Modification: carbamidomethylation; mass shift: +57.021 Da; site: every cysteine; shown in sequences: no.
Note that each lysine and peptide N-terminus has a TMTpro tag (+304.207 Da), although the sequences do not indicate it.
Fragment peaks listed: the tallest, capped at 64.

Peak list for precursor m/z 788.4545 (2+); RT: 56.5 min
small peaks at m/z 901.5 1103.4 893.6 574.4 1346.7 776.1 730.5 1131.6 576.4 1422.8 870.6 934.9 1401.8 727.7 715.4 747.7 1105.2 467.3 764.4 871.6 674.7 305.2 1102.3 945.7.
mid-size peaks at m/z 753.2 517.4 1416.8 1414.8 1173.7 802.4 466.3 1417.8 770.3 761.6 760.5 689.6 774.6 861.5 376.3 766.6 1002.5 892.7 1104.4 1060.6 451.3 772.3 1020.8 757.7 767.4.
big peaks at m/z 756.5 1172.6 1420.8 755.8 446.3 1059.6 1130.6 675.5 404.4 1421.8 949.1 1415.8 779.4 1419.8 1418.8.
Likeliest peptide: VLGTVSGPDSLAR
Confidence: secure, 99%
Runners-up: none
Elemental formula: C62[13C]7H119N17[15N]2O22; Theoretical neutral mass: 1574.8953 Da; Precursor error: -0.5 ppm; Matched intensity: 48%; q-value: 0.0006; Order not fixed by the main ion series: G7-D9, S10-A12
Labelled peaks:
* 376.3 = a_1
* 404.4 = b_1
* 446.3 = y_4
* 451.3 = y_9 2+
* 517.4 = b_2
* 574.4 = b_3
* 675.5 = b_4
* 715.4 = y_7
* 756.5 = b_5-H2O
* 757.7 = b_5-H2O isotope
* 774.6 = b_5
* 779.4 = p-H2O 2+
* 802.4 = y_8
* 861.5 = b_6
* 901.5 = y_9
* 1002.5 = y_10
* 1059.6 = y_11
* 1060.6 = y_11 isotope
* 1130.6 = b_9
* 1131.6 = b_9 isotope
* 1172.6 = y_12
* 1173.7 = y_12 isotope
* 1401.8 = b_12

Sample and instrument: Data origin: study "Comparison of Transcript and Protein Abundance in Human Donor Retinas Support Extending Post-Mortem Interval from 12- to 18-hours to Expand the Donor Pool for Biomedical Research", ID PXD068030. The sample was sourced from Homo sapiens. Conditions of this sample: material: retina (macular punch inferior to fovea); mixed in multiplex: post-mortem interval 12 h and 18 h, 7 donors; fraction: high pH fraction 26% acetonitrile. Digestion of the proteins employed trypsin. Peptides were fragmented with CID and the spectra were recorded on Orbitrap Eclipse. Fragment m/z values are accurate only to about 0.5.